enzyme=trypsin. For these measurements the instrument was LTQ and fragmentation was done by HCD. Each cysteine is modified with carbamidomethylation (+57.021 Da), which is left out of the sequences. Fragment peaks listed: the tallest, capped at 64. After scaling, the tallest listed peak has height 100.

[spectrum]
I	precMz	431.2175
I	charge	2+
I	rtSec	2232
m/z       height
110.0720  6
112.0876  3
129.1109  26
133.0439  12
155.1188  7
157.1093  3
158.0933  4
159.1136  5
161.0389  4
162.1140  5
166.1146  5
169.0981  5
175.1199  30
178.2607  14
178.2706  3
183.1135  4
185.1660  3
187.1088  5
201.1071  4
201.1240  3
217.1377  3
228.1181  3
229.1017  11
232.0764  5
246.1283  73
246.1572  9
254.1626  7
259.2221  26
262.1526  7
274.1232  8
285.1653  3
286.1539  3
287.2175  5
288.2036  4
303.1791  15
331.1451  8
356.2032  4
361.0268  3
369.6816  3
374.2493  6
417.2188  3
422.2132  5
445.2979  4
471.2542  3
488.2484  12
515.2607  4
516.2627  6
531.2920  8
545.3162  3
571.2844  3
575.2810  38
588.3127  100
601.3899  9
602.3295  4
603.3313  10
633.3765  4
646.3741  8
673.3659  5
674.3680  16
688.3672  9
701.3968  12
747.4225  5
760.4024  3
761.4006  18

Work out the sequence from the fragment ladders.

The precursor is at m/z 431.2175, its charge is 2+, and its neutral mass is 860.420 Da.

With water plus a proton (19.018) as the starting point, the y ladder from the C-terminus reads:
y1 175.1199: +156.1021 = R
y2 303.1791: +128.0592 = Q
y4 531.2920: +228.1129 = a gap that could be D + L/I, or E + V, or M + P
y5 588.3127: +57.0207 = G
y6 701.3968: +113.0841 = L/I
From the last y ion up to MH+: 160.03 = C(+57.02)

Reading the b ions from the N-terminus, with a proton (1.007) as the start:
b2 274.1232: +273.1159 = a gap that could be C(+57.02) + L/I, or S + W
b3 331.1451: +57.0219 = G

Putting the steps together: CLG{228.1129}QR. This is not a full sequence. Leu and Ile weigh the same, so both are written L.

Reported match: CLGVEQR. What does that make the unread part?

Gap 228.1129 -> VE (228.111)
The peptide's calculated mass is 860.417 Da.

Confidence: near certain
Peak identities: imm(R-17) = 112.0876, a_1 = 133.0439, y_1-18 = 157.1093, y_1-17 = 158.0933, y_1 = 175.1199, a_2 = 246.1283, b_2 = 274.1232, y_2-17 = 286.1539, y_2 = 303.1791, b_3 = 331.1451, prec-18^2 = 422.2132, y_4 = 531.2920, y_5-17 = 571.2844, y_5 = 588.3127, y_6 = 701.3968